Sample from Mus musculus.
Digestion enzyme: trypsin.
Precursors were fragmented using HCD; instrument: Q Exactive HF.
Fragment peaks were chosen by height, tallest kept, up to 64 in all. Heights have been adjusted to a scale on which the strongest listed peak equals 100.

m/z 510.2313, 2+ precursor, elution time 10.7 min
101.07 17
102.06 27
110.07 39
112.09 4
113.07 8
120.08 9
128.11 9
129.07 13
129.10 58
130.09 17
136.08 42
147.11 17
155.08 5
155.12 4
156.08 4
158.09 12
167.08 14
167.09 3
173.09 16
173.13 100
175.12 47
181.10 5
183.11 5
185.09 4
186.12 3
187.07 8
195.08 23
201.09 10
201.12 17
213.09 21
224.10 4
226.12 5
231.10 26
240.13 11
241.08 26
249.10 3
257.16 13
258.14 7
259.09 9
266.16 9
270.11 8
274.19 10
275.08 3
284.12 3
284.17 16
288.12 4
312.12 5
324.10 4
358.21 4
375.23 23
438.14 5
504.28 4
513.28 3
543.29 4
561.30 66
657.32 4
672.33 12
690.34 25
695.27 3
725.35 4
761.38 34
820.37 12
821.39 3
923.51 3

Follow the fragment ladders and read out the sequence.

The precursor appears at m/z 510.2313 with charge 2+; its neutral mass is 1018.448 Da.

Stepping through the y ions from the C-terminus, beginning from water plus a proton (19.018):
y1 175.12: +156.10 = R
y2 274.19: +99.07 = V
y3 375.23: +101.04 = T
y4 504.28: +129.05 = E
y5 561.30: +57.02 = G
y6 690.34: +129.04 = E
y7 761.38: +71.04 = A
Delta mass, final y ion to intact peptide (MH+): 258.08 = perhaps E + E

What the steps support is <258.08>AEGETVR; they leave the rest open.

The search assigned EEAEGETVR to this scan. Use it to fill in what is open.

Gap 258.08 -> EE (258.085)
Calculated mass 1018.457 Da; observed 1018.448 Da.

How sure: strong, 90%
Ion assignments: 102.06 [a1] | 112.09 [immonium R-NH3] | 158.09 [y1-NH3] | 175.12 [y1] | 231.10 [a2] | 241.08 [b2-H2O] | 257.16 [y2-NH3] | 259.09 [b2] | 270.11 [internal GET-H2O] | 274.19 [y2] | 288.12 [internal GET] | 312.12 [b3-H2O] | 358.21 [y3-NH3] | 375.23 [y3] | 504.28 [y4] | 543.29 [y5-H2O] | 561.30 [y5] | 672.33 [y6-H2O] | 690.34 [y6] | 761.38 [y7]